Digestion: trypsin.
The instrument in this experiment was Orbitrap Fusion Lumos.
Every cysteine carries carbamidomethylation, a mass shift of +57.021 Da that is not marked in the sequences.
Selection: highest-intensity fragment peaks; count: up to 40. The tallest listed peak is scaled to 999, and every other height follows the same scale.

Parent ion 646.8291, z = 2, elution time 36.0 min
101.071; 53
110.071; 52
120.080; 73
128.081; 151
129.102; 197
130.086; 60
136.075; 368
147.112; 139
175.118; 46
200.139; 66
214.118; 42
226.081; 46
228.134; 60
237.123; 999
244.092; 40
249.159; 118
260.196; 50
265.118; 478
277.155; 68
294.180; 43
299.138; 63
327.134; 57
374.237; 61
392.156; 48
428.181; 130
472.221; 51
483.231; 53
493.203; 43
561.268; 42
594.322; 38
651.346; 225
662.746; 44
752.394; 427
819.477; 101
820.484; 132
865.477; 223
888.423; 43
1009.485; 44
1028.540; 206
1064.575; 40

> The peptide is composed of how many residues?
Number of residues: 11.

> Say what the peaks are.
- y1 +K, 147.112
- y2 +I, 260.196
- y3 +N, 374.237
- y5 +GY, 594.322
- y6 +G, 651.346
- y7 +T, 752.394
- y8 +L, 865.477
- y9 +Y, 1028.540
- b2 +TY, 265.118
- b3 +Y, 428.181
- y1-H2O, 129.102
- y1-NH3, 130.086
- a2, 237.123
- int(NI-CO), 200.139
- int(NI), 228.134
- int(YL-CO), 249.159
- int(YL), 277.155
- int(YY-CO), 299.138
- int(YY), 327.134
- int(GGYN), 392.156
- immonium Y, 136.075

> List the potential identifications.
TYYLTGGYNIK
Reliability: very strong

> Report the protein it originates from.
Type IX secretion system membrane protein PorP/SprF (CTM50_09975, A0A2D3NET3), residues 208 to 218; number of other genes with the same peptide: 13.

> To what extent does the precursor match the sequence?
theoretical_mz=646.8297; error=-0.9 ppm.